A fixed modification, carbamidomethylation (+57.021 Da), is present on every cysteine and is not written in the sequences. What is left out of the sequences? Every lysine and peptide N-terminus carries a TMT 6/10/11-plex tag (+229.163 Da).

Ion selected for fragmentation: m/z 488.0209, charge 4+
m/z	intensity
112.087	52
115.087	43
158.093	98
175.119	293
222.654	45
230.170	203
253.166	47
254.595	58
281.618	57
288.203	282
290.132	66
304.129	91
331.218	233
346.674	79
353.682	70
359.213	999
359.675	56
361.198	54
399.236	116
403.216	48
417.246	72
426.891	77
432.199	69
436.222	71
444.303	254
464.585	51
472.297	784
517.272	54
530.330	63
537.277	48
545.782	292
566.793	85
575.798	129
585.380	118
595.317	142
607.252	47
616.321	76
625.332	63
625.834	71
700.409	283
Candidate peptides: unknown

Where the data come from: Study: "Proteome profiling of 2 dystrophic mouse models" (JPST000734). In terms of species, the sample is from Mus musculus. Sample details: strain: C57BL/6 background; material: tibialis anterior muscle; health: mixed: healthy and Duchenne muscular dystrophy models; time: 16 weeks of age; multiplexed genotypes: wild type, mdx, mdx52 (3 mice each); fraction: IEF fraction 21. The peptides come from proteins digested with trypsin. Acquired on Q Exactive with HCD.